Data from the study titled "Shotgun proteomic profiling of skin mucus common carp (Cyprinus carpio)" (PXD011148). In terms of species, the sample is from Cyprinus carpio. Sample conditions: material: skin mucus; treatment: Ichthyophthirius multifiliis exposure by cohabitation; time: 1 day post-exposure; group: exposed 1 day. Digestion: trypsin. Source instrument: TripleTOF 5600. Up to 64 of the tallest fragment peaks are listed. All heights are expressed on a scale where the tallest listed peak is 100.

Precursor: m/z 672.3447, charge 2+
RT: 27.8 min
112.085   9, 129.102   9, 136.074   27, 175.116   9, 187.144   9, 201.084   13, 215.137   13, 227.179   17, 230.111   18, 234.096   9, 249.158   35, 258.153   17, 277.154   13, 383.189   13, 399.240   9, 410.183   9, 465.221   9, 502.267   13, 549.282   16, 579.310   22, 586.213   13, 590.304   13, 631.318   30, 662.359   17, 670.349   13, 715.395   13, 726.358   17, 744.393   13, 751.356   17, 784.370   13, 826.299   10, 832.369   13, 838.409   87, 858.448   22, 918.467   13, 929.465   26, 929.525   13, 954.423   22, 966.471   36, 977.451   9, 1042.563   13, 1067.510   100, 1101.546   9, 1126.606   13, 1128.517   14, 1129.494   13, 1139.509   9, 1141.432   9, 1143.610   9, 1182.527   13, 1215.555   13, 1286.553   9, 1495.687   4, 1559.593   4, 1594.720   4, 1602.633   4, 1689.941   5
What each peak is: 175.116 is y1, 502.267 is y4, 631.318 is y5, 744.393 is y6, 858.448 is y7, 929.465 is y8, 1042.563 is y9, 1143.610 is y10, 201.084 is b2, 1126.606 is y10-NH3, 112.085 is immonium R-NH3
Proposed peptides:
  AETLANLEQAQR - highly likely
Monoisotopic mass: 1342.6841 Da
Intensity explained: 18%
Cleavages seen: 8 of 11
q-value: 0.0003
Observed mass: 1342.675 Da